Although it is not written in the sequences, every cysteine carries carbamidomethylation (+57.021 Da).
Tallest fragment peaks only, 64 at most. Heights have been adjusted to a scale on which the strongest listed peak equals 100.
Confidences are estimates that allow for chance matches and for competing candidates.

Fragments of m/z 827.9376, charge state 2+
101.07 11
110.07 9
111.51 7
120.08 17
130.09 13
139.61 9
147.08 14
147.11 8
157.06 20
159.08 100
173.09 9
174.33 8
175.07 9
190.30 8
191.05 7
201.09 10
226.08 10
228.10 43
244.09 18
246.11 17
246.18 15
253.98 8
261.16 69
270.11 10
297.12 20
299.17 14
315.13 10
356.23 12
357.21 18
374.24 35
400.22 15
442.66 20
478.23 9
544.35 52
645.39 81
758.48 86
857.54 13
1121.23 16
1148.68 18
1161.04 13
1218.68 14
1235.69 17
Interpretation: SASSSSGSFVITGIQVK (secure, 99%)
Modifications: none; Elemental formula: C71H119N19O26; Bonds covered: 11 of 16; Residues whose order the peaks leave open: S1-A2, G7-F9, G13-I14
Ion assignments:
y(1)	147.11
y(2)	246.18
y(3)	374.24
y(5)	544.35
y(6)	645.39
y(7)	758.48
y(8)	857.54
y(11)	1148.68
y(12)	1235.69
b(2)	159.08
b(3)	246.11
y(1)-NH3	130.09
y(3)-H2O	356.23
y(3)-NH3	357.21
y(12)-NH3	1218.68
b(3)-H2O	228.10
b(4)-H2O	315.13
int SS-CO	147.08
int SS-H2O	157.06
int SS	175.07
int GIQ	299.17
int TGIQ	400.22
imm. Q	101.07
imm. F	120.08

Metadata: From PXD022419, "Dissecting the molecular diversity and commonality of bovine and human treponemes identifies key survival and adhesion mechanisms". Cleavage enzyme: trypsin. Measured on Q Exactive.